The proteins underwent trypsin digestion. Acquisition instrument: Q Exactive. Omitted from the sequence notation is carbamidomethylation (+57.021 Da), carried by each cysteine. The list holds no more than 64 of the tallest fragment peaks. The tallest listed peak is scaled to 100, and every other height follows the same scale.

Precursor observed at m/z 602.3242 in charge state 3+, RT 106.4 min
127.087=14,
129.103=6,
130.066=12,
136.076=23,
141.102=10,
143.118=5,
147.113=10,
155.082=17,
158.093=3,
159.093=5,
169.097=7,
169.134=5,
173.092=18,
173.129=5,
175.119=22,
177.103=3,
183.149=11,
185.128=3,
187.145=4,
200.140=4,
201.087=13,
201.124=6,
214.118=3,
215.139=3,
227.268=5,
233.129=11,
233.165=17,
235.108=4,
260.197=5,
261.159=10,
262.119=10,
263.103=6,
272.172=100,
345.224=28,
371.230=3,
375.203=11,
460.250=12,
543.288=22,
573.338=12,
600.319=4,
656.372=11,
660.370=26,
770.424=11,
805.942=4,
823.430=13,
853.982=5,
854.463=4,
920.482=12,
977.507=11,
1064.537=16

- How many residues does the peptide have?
  Residue count: 17.

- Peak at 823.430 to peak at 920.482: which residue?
  gap=97.052; residue=proline (P); residue mass=97.053

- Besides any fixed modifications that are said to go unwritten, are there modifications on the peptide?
  No, none to report.

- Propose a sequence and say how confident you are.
  LFNVGPISGPYSLDGLR (prob. 99%)

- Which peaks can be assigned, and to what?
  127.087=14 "unassigned",
129.103=6 "unassigned",
130.066=12 "unassigned",
136.076=23 "imm(Y)",
141.102=10 "unassigned",
143.118=5 "unassigned",
147.113=10 "unassigned",
155.082=17 "unassigned",
158.093=3 "y(1)-NH3",
159.093=5 "unassigned",
169.097=7 "unassigned",
169.134=5 "unassigned",
173.092=18 "unassigned",
173.129=5 "unassigned",
175.119=22 "y(1)",
177.103=3 "unassigned",
183.149=11 "unassigned",
185.128=3 "unassigned",
187.145=4 "unassigned",
200.140=4 "unassigned",
201.087=13 "unassigned",
201.124=6 "unassigned",
214.118=3 "unassigned",
215.139=3 "unassigned",
227.268=5 "unassigned",
233.129=11 "unassigned",
233.165=17 "a(2)",
235.108=4 "unassigned",
260.197=5 "unassigned",
261.159=10 "b(2)",
262.119=10 "unassigned",
263.103=6 "unassigned",
272.172=100 "unassigned",
345.224=28 "y(3)",
371.230=3 "unassigned",
375.203=11 "b(3)",
460.250=12 "y(4)",
543.288=22 "unassigned",
573.338=12 "y(5)",
600.319=4 "unassigned",
656.372=11 "unassigned",
660.370=26 "y(6)",
770.424=11 "unassigned",
805.942=4 "unassigned",
823.430=13 "y(7)",
853.982=5 "unassigned",
854.463=4 "unassigned",
920.482=12 "y(8)",
977.507=11 "y(9)",
1064.537=16 "y(10)"

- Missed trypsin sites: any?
  Count: 0.